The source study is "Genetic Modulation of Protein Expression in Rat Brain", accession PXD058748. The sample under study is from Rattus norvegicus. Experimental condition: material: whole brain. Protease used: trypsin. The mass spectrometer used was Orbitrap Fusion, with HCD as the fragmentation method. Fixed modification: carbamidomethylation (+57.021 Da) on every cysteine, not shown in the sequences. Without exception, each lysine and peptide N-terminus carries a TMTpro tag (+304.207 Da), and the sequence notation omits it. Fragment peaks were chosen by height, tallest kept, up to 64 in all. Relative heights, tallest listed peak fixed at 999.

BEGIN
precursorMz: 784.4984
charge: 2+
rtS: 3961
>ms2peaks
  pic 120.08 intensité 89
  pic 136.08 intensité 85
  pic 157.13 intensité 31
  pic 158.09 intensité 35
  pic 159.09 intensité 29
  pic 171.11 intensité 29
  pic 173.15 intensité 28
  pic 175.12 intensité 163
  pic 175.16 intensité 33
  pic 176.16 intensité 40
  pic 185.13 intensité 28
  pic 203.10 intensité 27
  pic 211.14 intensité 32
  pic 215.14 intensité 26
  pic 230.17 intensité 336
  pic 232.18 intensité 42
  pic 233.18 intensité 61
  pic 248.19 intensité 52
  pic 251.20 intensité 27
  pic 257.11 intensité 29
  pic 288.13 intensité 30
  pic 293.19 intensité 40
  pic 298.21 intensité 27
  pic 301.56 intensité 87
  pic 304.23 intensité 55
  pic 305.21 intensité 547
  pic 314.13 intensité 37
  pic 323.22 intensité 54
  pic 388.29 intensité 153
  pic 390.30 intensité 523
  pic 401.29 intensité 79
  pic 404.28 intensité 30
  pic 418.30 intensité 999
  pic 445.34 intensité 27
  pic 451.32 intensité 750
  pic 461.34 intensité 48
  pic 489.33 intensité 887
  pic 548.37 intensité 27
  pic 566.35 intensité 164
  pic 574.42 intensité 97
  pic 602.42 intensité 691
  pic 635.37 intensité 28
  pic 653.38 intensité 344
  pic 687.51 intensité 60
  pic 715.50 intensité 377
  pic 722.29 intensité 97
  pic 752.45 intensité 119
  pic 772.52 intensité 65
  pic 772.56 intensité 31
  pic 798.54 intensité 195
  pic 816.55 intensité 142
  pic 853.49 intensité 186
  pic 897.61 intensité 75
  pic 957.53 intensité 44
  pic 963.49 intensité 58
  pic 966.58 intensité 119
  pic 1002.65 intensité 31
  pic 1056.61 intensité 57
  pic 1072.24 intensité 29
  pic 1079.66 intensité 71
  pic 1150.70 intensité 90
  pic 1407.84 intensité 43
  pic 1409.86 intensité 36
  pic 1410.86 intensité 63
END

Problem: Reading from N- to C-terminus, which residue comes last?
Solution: K, that is, lysine.

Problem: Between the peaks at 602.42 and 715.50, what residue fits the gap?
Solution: The separation is 113.08, consistent with leucine or isoleucine (L/I) at residue mass 113.08.

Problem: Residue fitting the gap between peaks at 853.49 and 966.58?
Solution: gap=113.09; residue=leucine or isoleucine (L/I); residue mass=113.08

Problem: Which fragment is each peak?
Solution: 451.32 = y1, 566.35 = y2, 653.38 = y3, 752.45 = y4, 853.49 = y5, 966.58 = y6, 1079.66 = y7, 1150.70 = y8, 418.30 = b1, 489.33 = b2, 602.42 = b3, 715.50 = b4, 816.55 = b5, 1002.65 = b7, 635.37 = y3-H2O, 798.54 = b5-H2O, 897.61 = b6-H2O, 390.30 = a1, 461.34 = a2, 574.42 = a3, 687.51 = a4, 157.13 = AL-CO internal, 185.13 = AL internal, 215.14 = IT internal, 298.21 = ALI internal, 305.21 = cleaved tag

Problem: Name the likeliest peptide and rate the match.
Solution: IALITVSDK (confident, 99%)

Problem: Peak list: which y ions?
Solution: y1, y2, y3, y4, y5, y6, y7 and y8.

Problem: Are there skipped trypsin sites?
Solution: None were missed.